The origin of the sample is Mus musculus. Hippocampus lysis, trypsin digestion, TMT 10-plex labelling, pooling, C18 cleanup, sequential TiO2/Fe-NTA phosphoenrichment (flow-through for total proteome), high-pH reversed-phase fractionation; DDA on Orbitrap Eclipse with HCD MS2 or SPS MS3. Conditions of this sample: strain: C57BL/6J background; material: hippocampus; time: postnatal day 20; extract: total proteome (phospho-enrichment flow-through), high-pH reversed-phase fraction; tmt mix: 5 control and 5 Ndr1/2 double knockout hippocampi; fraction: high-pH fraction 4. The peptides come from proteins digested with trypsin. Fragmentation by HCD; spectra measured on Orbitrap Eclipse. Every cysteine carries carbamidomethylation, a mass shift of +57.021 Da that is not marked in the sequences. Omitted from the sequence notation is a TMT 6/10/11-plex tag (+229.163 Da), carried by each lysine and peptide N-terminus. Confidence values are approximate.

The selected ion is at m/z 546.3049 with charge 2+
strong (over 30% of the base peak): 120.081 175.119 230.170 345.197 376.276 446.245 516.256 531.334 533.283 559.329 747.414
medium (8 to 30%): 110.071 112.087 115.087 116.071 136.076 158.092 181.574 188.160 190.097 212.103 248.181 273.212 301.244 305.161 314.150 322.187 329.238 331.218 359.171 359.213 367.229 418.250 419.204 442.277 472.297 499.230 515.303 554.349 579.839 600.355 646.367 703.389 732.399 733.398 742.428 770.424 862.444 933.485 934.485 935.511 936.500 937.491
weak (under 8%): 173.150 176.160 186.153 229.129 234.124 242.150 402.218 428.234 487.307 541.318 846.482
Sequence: DTLPNFR (confidence 0.95)
Molecular formula: C46[13C]4H79N12[15N]O14
Calculated monoisotopic mass: 1090.5974 Da
Error: -2.0 ppm
Matched intensity: 59%
Bond coverage: 5 of 6
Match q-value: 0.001
Protein match: Dynamin-3 (Dnm3, Q8BZ98)
Organism: Mus musculus
Peak assignments: 112.087 is imm. R-17; 120.081 is imm. F; 158.092 is y1-17; 175.119 is y1; 212.103 is internal-PN; 230.170 is cleaved tag; 305.161 is y2-17; 322.187 is y2; 345.197 is b1; 359.171 is internal-PNF; 418.250 is a2; 419.204 is y3-17; 428.234 is b2-18; 446.245 is b2; 516.256 is y4-17; 531.334 is a3; 533.283 is y4; 541.318 is b3-18; 559.329 is b3; 646.367 is y5; 742.428 is a5; 747.414 is y6; 770.424 is b5